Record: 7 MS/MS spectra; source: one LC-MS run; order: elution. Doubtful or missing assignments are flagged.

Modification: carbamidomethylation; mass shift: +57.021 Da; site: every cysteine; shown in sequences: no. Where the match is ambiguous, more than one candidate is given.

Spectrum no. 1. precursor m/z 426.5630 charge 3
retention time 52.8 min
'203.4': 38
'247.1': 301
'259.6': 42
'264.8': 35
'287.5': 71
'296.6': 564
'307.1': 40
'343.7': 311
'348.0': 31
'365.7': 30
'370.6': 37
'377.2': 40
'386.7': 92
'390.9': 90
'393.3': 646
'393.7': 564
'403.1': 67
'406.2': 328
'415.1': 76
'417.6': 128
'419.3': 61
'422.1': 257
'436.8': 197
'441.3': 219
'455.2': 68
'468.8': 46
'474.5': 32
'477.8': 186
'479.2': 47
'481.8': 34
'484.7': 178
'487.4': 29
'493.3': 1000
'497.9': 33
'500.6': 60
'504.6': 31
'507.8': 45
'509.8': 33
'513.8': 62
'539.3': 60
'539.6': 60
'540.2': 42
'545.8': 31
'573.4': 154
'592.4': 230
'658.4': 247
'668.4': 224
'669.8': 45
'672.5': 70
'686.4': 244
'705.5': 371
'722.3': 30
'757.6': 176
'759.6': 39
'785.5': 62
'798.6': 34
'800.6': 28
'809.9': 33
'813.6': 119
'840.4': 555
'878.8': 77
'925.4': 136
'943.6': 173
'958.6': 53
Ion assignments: y5++ (296.6), b6++ (343.7), b7++ (393.3), y3 (406.2), b8++ (436.8), y4 (493.3), y9++ (509.8), b5 (573.4), y5 (592.4), b6-H2O (668.4), b6 (686.4), y6 (705.5), b7 (785.5), b9 (943.6)
Sequences that fit:
* MKDVVIVSACR [99%]
Order not fixed by the main ion series: M1-K2, D3-V5, C10-R11

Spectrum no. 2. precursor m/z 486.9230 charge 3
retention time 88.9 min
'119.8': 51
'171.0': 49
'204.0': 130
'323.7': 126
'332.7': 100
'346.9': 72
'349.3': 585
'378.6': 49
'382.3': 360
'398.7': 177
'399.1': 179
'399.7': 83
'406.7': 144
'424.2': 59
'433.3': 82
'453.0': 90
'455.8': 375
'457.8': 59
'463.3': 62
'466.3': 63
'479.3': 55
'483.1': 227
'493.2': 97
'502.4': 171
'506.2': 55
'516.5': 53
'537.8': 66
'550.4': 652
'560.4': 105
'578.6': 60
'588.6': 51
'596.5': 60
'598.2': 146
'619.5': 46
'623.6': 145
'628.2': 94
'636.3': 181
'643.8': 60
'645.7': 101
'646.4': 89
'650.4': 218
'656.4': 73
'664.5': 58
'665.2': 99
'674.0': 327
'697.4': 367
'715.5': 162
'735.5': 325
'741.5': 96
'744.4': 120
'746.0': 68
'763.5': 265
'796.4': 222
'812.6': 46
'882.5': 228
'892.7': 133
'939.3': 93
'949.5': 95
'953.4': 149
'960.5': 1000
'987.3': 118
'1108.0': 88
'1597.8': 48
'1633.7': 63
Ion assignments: y2 (204.0), b6++ (323.7), y7++ (406.7), y8++ (463.3), y4 (466.3), b10++ (578.6), b6 (646.4), y12++ (665.2), y6 (741.5)
Sequences that fit:
* KGFSILADCYVGK selected as M+1 [85%]
Order not fixed by the main ion series: G2-I5, D8-C9, G12-K13

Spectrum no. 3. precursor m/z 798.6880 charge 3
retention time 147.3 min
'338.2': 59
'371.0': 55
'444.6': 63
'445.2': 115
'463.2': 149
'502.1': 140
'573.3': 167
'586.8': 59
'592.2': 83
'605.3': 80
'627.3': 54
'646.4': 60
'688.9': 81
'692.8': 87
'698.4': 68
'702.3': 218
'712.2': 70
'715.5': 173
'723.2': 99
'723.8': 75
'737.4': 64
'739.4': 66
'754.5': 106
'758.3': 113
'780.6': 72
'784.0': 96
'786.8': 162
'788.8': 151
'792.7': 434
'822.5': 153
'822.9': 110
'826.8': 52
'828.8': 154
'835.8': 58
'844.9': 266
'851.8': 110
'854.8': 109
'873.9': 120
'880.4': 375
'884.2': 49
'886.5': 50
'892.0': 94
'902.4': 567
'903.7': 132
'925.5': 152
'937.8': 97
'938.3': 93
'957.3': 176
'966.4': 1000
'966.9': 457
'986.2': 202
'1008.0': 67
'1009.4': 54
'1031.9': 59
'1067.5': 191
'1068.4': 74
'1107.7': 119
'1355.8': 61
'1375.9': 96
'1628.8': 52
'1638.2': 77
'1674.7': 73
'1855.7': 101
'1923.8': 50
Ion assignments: b4-H2O or y5-H2O (445.2), y5 or b4 (463.2), b5-H2O (502.1), b6-H2O (573.3), y6 (592.2), y13++ (702.3), y21+++ (712.2), y7 (739.4), b15-H2O++ (784.0), b16++ (828.8), y16++ (844.9), y9 (925.5), y18++ (937.8), y19++ or b18++ (966.4), b19-H2O++ (986.2), y20++ (1031.9), y21++ (1067.5)
Sequences that fit:
* EMAMGADN[Deamidated]GIHLLDDAFEGSDGK [90%]
Order not fixed by the main ion series: E1-M2, M4-G5, A6-D7, N8-I10, H11-D14, D15-A16, E18-K23

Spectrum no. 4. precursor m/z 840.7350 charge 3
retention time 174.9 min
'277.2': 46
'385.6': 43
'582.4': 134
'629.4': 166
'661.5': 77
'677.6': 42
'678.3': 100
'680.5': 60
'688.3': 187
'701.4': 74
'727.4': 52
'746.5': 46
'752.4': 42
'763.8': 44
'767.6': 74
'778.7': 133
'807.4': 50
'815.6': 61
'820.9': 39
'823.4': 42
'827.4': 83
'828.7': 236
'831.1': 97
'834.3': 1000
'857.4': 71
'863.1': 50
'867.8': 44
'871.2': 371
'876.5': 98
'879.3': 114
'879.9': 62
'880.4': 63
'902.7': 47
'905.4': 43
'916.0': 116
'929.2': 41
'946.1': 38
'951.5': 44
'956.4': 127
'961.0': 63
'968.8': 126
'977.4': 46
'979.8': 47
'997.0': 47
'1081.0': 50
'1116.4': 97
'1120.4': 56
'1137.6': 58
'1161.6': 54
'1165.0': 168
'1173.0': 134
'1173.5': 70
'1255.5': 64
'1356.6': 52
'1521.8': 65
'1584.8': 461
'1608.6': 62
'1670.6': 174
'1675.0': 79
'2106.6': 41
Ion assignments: y4 (582.4), b11++ (678.3), b6 (727.4), y13++ (746.5), b13++ (763.8), y6 (778.7), b7-H2O (823.4), parent-H2O+++ (834.3), b15++ (871.2), y7 (879.3), y16-H2O++ (916.0), b17++ (968.8), b19++ (1116.4), y10 (1165.0), b20++ (1173.0), b10 (1255.5)
Sequences that fit:
* FYTEEGNWDLVGNNTPVFFLR selected as M+2 [35%]
* FYTEEGN[Deamidated]WDLVGNNTPVFFLR selected as M+1 [30%]
* FYTEEGNWDLVGN[Deamidated]NTPVFFLR selected as M+1 [15%]
* FYTEEGNWDLVGNN[Deamidated]TPVFFLR selected as M+1 [10%]

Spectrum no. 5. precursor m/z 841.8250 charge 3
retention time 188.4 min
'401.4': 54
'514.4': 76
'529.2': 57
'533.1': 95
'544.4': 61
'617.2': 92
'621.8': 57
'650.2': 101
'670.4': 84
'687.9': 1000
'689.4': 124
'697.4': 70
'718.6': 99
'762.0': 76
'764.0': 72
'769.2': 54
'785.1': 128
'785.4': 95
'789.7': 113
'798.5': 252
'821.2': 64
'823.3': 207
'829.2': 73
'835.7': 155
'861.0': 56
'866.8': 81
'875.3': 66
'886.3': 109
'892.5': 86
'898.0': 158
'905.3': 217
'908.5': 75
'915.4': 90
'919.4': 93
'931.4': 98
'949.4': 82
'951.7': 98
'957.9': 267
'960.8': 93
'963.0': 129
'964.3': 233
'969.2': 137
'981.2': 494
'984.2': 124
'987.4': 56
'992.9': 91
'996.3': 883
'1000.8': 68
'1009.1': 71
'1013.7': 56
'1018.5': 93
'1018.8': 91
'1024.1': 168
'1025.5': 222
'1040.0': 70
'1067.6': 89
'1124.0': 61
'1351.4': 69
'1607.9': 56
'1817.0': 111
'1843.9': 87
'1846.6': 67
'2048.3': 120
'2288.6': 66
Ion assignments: y8++ (529.2), y4 (544.4), y9++ (621.8), b6-NH3 (697.4), b7 (829.2), parent-H2O+++ (835.7), y14++ (905.3), y15-H2O++ (960.8), b16-H2O++ (981.2)
Sequences that fit:
* ILMQVEDKPLLWYVIHRLKK selected as M+1 [80%]

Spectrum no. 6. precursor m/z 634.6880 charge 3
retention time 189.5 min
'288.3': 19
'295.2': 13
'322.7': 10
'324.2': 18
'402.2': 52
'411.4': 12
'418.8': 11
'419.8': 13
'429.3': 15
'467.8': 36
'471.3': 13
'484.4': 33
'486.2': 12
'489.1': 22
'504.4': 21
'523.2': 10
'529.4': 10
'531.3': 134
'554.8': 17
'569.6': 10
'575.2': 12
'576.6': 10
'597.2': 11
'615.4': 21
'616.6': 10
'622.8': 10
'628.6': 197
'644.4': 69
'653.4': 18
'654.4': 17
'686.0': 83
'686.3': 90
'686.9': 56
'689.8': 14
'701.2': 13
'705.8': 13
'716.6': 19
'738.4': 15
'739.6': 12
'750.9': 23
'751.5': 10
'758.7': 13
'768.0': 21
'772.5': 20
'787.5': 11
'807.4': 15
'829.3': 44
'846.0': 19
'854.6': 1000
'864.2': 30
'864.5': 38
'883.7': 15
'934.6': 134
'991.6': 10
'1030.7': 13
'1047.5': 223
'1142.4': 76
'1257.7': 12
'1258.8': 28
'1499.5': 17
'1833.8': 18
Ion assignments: y3 (402.2), b8++ (467.8), y8++ (484.4), y4 (531.3), y10++ (615.4), parent-H2O+++ (628.6), y5 (644.4), b12++ (686.3), b13++ (750.9), y14++ (829.3), y7 (854.6), b15++ (864.2), b8 (934.6), b9 (1047.5), b11 (1257.7)
Sequences that fit:
* MILINSDFLPILENIR selected as M+1 [99%]
Order not fixed by the main ion series: M1-I2, L3-S6, D7-F8, P10-I11, N14-I15

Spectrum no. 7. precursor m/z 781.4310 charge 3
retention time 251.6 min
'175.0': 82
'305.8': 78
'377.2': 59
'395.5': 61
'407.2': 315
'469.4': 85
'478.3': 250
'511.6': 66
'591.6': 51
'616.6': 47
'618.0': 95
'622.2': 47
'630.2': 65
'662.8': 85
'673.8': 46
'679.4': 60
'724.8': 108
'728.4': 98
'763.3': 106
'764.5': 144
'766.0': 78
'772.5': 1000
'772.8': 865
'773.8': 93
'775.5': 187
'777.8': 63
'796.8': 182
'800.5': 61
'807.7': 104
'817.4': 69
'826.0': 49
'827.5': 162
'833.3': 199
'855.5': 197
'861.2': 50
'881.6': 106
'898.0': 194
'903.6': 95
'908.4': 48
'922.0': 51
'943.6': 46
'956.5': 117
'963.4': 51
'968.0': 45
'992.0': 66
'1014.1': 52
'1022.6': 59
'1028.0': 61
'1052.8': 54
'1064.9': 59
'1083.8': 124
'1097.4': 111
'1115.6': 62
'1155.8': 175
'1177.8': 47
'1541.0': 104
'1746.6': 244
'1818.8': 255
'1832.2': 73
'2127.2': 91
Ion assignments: b14++ (679.4), y13-H2O++ (763.3), y13++ (772.5), parent-H2O+++ (775.5), y14++ (807.7), y17++ (922.0), b19++ (963.4), b12 (1115.6)
Sequences that fit:
* IAEDAGAVAVM[Oxidation]ALERLPSDIRK selected as M+1 [35%]
* YLPDGTIDFLGRIDHQVKVR [10%]
* IAEDAGAVAVMALERLP[Oxidation]SDIRK selected as M+1 [10%]

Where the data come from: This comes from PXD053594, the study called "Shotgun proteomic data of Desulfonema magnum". Sample: Desulfonema magnum str. Montpellier. Cell pellets lysed in urea/thiourea buffer, reduced, alkylated, in-solution trypsin digest (1 µg); nanoLC trap-column with 25 cm C18 column, 240 min gradient; captive spray ESI, amaZon speed ETD ion trap, positive mode, top-20 MS/MS. Conditions of this sample: material: cells; medium: butyrate; extract: whole-cell lysate, in-solution tryptic digest (shotgun). The sample was digested using trypsin. What were the spectra measured on? Bruker Daltonics amaZon series. Low-resolution MS/MS; allow 0.5 m/z on fragment masses.